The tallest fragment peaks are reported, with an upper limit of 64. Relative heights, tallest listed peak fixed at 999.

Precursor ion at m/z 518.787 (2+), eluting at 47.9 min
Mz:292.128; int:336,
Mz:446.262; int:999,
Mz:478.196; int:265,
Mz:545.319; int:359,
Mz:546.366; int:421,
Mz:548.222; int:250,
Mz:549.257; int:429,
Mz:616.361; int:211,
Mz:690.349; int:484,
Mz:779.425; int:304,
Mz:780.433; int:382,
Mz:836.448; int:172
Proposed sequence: SLGYAVGEIK - possible, 50%; alternatively SLGYAVGELK - possible, 50%
The I/L forms fit the peaks equally well.
Neutral mass: 1035.559 Da
Fragment annotation for the first candidate:
int GYA	292.128
y4	446.262
y5	545.319
y6	616.361
y7	779.425
y8	836.448

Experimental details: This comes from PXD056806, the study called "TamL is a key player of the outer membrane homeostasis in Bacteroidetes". Sample species: Flavobacterium johnsoniae. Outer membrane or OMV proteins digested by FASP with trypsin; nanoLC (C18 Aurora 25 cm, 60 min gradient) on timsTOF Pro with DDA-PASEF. Recorded for this sample: medium: CYE medium. The proteins were cleaved with trypsin. Acquisition instrument: timsTOF Pro.